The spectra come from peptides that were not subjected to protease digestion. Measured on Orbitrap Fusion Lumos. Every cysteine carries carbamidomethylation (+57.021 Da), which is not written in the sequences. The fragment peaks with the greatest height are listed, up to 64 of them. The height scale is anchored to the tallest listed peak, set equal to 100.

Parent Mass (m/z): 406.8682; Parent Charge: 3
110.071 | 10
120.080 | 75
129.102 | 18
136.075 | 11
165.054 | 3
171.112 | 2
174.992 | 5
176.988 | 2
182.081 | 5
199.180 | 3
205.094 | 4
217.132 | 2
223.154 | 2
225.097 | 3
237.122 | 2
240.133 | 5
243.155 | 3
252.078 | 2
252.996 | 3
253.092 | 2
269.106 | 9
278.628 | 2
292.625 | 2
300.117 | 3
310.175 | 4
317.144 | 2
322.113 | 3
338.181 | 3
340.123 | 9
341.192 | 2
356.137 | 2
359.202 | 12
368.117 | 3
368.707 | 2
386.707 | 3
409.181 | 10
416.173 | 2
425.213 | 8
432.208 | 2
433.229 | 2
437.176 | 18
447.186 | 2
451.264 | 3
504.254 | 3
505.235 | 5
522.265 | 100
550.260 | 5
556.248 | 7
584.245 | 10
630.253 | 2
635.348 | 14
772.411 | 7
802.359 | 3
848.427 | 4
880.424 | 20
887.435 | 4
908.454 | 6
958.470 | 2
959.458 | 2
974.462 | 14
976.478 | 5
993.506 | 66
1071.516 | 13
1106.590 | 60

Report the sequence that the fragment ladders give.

The 3+ precursor at m/z 406.8682 corresponds to a neutral mass of 1217.583 Da.

Starting from water plus a proton (19.018), the y series reads from the C-terminus:
y1 182.081: +163.063 = Y
y2 338.181: +156.100 = R
y3 425.213: +87.032 = S
y4 522.265: +97.052 = P
y5 635.348: +113.083 = L/I
y6 772.411: +137.063 = H
y7 887.435: +115.024 = D
y8 974.462: +87.027 = S
y9 1071.516: +97.054 = P
What remains between the final y ion and the whole peptide (MH+)? 147.07 = F

b ladder (N-terminus first), start = proton (1.007):
b 447.186: +446.179 = a gap of unknown composition
b 584.245: +137.059 = H

Answer: the peptide is FPSDHIPSRY, with calculated mass 1217.583 Da. Note that the steps do not separate L from I.

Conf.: 0.99
Interpreted peaks: Imm-H (110.071), Imm-F (120.080), Imm-Y (136.075), y1 (182.081), a2 (217.132), int(DH-CO) (225.097), int(DH) (253.092), b5(2+) (292.625), int(PSD) (300.117), int(SDH-H2O) (322.113), y2 (338.181), int(SDH) (340.123), int(PSR) (341.192), y6(2+) (386.707), y3 (425.213), b8-H2O(2+) (432.208), int(PSDH) (437.176), b4 (447.186), y4-H2O (504.254), y4-NH3 (505.235), y4 (522.265), int(PSDHI) (550.260), a5 (556.248), b5 (584.245), y5 (635.348), y6 (772.411), y7 (887.435), y8 (974.462), y9 (1071.516)